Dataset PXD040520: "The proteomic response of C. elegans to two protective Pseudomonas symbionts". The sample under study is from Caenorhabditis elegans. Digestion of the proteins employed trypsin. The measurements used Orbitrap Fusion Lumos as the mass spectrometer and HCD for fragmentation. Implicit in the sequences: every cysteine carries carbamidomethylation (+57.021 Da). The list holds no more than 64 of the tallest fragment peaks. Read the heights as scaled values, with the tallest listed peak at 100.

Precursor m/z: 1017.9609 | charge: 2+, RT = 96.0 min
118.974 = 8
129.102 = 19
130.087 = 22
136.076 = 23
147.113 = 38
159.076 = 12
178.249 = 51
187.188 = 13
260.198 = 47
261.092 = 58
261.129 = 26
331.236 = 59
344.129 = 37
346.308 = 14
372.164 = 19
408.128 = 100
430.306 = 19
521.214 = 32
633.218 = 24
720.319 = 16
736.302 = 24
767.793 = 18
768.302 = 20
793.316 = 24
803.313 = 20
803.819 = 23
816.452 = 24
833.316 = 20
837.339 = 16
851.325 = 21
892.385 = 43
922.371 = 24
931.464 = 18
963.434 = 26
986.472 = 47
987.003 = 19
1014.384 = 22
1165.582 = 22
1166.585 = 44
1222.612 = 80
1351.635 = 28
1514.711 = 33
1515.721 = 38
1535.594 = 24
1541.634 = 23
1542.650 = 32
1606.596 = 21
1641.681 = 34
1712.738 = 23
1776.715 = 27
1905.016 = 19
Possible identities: {"MEM(ox)LYEGPHDDEAAVAIK": 0.98}
Theoretical neutral mass: 2033.9074 Da
Precursor mass error: -0.1 ppm
Bonds covered: 13 of 17
Protein: Elongation factor 2 (eef-2, P29691)
Taxon: Caenorhabditis elegans
Residues whose order the peaks leave open: M1-E2, P8-H9, D11-A13
Annotation: 129.102 = y(1)-H2O | 130.087 = y(1)-NH3 | 136.076 = immonium Y | 147.113 = y(1) | 260.198 = y(2) | 261.092 = b(2) | 261.129 = int. M(ox)L | 331.236 = y(3) | 344.129 = b(3)-CH4SO | 408.128 = b(3) | 430.306 = y(4) | 521.214 = b(4) | 767.793 = b(13) 2+ | 803.313 = b(14) 2+ | 803.819 = b(14) 2+ isotope | 816.452 = y(8) | 931.464 = y(9) | 1165.582 = y(11) | 1222.612 = y(12) | 1351.635 = y(13) | 1514.711 = y(14) | 1515.721 = y(14) isotope | 1541.634 = b(14)-CH4SO | 1542.650 = b(14)-CH4SO isotope